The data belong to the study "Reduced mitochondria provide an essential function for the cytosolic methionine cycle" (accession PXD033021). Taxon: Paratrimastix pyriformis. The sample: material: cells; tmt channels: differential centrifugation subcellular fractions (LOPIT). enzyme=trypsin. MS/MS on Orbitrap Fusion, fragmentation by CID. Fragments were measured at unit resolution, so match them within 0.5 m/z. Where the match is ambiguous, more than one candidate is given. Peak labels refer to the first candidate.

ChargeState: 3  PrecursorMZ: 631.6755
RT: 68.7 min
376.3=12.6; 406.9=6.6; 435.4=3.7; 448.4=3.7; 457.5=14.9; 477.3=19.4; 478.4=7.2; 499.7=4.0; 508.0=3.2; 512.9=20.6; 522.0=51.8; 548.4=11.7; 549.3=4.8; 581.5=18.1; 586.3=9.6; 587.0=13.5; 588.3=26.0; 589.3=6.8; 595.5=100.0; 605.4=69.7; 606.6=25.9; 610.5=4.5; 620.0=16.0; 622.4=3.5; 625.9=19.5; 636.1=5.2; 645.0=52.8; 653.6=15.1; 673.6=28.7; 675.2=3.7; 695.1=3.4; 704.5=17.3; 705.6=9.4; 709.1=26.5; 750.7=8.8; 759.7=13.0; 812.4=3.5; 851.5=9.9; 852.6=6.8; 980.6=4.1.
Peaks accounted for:
* 376.3 = y1 +K[+229.1629]
* 477.3 = y2 +T
* 548.4 = y3 +A
* 605.4 = y4 +G
* 704.5 = y5 +V
* 851.5 = y6 +F
* 980.6 = y7 +E
* 653.6 = y10^2 +SHT
* 588.3 = b4
* 675.2 = b5 +S
* 812.4 = b6 +H
* 457.5 = b7^2 +T
* 522.0 = b8^2 +E
* 595.5 = b9^2 +F
* 645.0 = b10^2 +V
* 673.6 = b11^2 +G
* 709.1 = b12^2 +A
* 759.7 = b13^2 +T
* 512.9 = b8-H2O^2
* 586.3 = b9-H2O^2
* 625.9 = p-H2O^3
* 478.4 = y2+i
* 549.3 = y3+i
* 589.3 = b4+i
* 606.6 = y4+i
* 705.6 = y5+i
* 852.6 = y6+i
Top hit: [+229.1629]-SVGDSHTEFVGATK[+229.1629], probability 99%
Modifications: a TMT 6/10/11-plex tag on the N-terminus and a TMT 6/10/11-plex tag on K14
Calculated monoisotopic mass: 1892.0045 Da
Share of listed intensity explained: 86%
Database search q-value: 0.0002
From protein: Nuclear transport factor 2 (PAPYR_1340, A0ABQ8UTJ8)
Residues: 40-53
Protein's organism: Paratrimastix pyriformis
Neutral mass: 1892.005 Da